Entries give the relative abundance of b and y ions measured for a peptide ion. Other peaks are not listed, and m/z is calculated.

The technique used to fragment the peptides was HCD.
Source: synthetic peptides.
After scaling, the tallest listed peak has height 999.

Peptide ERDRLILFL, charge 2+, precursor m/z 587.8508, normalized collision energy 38
132.102: 320 [y1]
279.143: 559 [b4++]
279.170: 999 [y2]
286.151: 220 [b2]
335.685: 220 [b5++]
392.227: 679 [b6++]
401.178: 360 [b3]
448.769: 679 [b7++]
522.303: 859 [b8++]
523.329: 779 [y8++]
557.279: 80 [b4]
670.363: 60 [b5]
774.524: 400 [y6]
783.447: 80 [b6]
889.551: 340 [y7]
896.531: 100 [b7]

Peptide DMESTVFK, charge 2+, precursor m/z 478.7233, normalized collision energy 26
147.113: 70 [y1]
247.075: 250 [b2]
294.181: 190 [y2]
376.117: 50 [b3]
393.250: 40 [y3]
421.210: 40 [y7++]
463.149: 10 [b4]
494.297: 60 [y4]
581.329: 370 [y5]
710.372: 999 [y6]
841.412: 80 [y7]

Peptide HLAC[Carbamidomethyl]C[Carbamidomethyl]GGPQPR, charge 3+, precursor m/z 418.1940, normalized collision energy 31
175.119: 110 [y1]
241.613: 110 [b4++]
249.145: 320 [y4++]
251.150: 270 [b2]
272.172: 420 [y2]
277.656: 50 [y5++]
322.187: 160 [b3]
350.139: 10 [b6++]
400.230: 140 [y3]
482.218: 220 [b4]
497.283: 999 [y4]
554.305: 400 [y5]
611.326: 569 [y6]
642.249: 10 [b5]
699.270: 40 [b6]
756.292: 110 [b7]
771.357: 50 [y7]

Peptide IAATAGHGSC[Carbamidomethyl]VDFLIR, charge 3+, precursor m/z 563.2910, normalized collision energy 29
175.119: 70 [y1]
185.128: 300 [b2]
256.166: 20 [b3]
288.203: 30 [y2]
401.287: 20 [y3]
548.355: 170 [y4]
602.301: 190 [y10++]
630.811: 110 [y11++]
663.382: 100 [y5]
666.330: 160 [y12++]
716.854: 300 [y13++]
752.372: 999 [y14++]
787.891: 719 [y15++]
922.482: 40 [y7]
1009.514: 60 [y8]
1066.535: 300 [y9]
1203.594: 20 [y10]
1260.615: 60 [y11]

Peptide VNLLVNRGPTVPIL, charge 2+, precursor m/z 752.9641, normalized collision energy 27
214.119: 160 [b2]
245.186: 40 [y2]
327.203: 170 [b3]
342.239: 999 [y3]
440.287: 70 [b4]
441.307: 50 [y4]
532.814: 60 [b10++]
533.324: 20 [y10++]
539.355: 20 [b5]
582.348: 50 [b11++]
630.875: 60 [b12++]
639.408: 10 [y6]
687.417: 10 [b13++]
696.429: 20 [y7]
809.499: 50 [b7]
852.530: 20 [y8]
866.521: 40 [b8]
966.573: 100 [y9]
1064.621: 80 [b10]
1065.641: 160 [y10]
1163.690: 959 [b11]
1178.726: 80 [y11]
1291.810: 30 [y12]

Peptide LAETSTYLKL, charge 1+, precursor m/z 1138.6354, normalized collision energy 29
185.128: 200 [b2]
260.197: 699 [y2]
314.171: 300 [b3]
373.281: 342 [y3]
415.219: 642 [b4]
502.251: 185 [b5]
536.344: 757 [y4]
603.298: 414 [b6]
637.392: 457 [y5]
724.424: 371 [y6]
766.362: 999 [b7]
825.472: 500 [y7]
879.446: 599 [b8]
954.514: 214 [y8]
1007.541: 328 [b9]
1025.551: 357 [y9]

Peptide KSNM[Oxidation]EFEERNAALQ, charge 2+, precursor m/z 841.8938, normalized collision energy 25
147.076: 154 [y1]
260.160: 154 [y2]
676.799: 154 [b11++]
712.317: 384 [b12++]
768.859: 999 [b13++]
777.846: 77 [y13++]